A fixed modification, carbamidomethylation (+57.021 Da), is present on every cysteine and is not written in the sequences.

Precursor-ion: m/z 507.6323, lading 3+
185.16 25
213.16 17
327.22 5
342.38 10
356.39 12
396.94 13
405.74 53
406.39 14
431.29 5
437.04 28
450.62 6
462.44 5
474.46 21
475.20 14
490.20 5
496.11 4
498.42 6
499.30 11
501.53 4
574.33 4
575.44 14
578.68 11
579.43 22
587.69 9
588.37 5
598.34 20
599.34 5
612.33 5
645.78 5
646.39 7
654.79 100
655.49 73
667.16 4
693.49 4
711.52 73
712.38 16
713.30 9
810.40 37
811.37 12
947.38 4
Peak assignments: 185.16 is a2 | 213.16 is b2 | 327.22 is y3 | 342.38 is b9^3+ | 356.39 is b6^2+ | 396.94 is y8-H2O^2+ | 405.74 is y8^2+ | 437.04 is y12^3+ | 462.44 is b8^2+ | 474.46 is y9^2+ | 574.33 is b5 | 587.69 is y11^2+ | 598.34 is y6 | 599.34 is y6 isotope | 654.79 is y12^2+ | 693.49 is b6-H2O | 711.52 is y13^2+ or b6 | 810.40 is y8 | 811.37 is y8 isotope | 947.38 is y9
Proposed peptides:
1. VLK(+6)QVHPDTGISSK(+6) 99%
Modified residues: a heavy SILAC label on K3 and a heavy SILAC label on K14; Theoretical neutral mass: 1519.8761 Da; Intensity explained: 66%; Backbone bonds with an ion: 7 of 13; Measured neutral mass: 1519.875 Da; Order not shown by the fragments: V1-L2, Q4-V5, P7-D8, G10-I11, S12-K14

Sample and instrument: The biological source of the sample is Mus musculus. Conditions of this sample: treatment: pulsed SILAC heavy lysine diet. Cleaved with trypsin. MS2 fragmentation method: CID. Fragment tolerance: 0.5 m/z.